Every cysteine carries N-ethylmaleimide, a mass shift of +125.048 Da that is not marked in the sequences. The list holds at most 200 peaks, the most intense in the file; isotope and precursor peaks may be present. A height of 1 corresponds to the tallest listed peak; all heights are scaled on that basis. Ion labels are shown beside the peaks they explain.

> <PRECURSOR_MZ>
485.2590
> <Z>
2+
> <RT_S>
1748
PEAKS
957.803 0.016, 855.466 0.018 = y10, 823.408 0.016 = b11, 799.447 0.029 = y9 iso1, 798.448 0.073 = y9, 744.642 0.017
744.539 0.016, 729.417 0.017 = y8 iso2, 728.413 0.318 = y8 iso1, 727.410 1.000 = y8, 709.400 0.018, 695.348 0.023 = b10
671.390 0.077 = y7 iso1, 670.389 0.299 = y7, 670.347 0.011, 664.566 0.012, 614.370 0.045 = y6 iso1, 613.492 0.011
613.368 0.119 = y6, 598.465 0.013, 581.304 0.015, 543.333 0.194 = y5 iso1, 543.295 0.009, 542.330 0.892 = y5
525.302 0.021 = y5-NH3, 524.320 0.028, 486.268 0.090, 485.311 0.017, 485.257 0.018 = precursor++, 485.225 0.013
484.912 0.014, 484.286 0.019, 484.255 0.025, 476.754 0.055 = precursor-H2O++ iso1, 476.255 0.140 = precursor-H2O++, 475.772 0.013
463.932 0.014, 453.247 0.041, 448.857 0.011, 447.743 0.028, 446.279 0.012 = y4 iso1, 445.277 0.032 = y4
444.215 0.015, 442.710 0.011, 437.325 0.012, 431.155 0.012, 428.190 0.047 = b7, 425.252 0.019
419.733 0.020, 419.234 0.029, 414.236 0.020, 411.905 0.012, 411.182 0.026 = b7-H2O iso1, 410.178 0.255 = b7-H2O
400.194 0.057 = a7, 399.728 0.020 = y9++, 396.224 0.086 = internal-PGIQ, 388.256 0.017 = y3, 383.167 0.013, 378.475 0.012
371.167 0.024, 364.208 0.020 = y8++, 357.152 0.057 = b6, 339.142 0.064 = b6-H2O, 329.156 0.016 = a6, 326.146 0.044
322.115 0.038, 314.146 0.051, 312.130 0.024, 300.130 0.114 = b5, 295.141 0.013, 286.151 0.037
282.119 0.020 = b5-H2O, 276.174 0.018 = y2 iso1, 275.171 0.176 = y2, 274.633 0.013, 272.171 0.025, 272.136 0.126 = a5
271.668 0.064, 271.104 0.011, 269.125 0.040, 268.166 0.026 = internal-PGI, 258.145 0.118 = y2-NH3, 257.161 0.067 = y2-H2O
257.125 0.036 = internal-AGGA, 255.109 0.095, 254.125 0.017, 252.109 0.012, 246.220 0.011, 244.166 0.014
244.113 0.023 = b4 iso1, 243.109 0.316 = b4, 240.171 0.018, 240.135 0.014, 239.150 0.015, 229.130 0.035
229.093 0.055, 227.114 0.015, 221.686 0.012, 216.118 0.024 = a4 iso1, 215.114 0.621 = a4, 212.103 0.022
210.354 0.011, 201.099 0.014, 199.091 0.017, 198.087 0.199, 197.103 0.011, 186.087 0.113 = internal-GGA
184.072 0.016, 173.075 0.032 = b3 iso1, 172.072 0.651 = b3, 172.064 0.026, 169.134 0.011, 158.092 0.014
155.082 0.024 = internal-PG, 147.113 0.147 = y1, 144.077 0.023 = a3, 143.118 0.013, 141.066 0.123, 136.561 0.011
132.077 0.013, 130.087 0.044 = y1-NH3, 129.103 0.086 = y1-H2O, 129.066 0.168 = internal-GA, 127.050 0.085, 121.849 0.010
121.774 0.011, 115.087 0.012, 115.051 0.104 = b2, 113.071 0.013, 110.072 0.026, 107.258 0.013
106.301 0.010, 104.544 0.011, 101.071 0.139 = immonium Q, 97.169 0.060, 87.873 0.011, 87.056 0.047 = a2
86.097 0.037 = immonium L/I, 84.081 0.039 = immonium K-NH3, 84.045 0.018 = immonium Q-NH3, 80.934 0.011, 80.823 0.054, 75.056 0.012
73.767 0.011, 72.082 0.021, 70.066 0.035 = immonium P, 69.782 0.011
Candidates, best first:
1. GGGAGGAPGIQK (prob. 0.99)
Modifications: none
Formula: C40H68N14O14
Precursor error: -0.5 ppm
Bond coverage: 10 of 11
Residues whose order the peaks leave open: none

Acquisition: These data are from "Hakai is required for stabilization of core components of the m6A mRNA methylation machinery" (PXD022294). Organism: Drosophila melanogaster. Peptides were produced with trypsin as the protease. Instrument: Q Exactive Plus; fragmentation: HCD.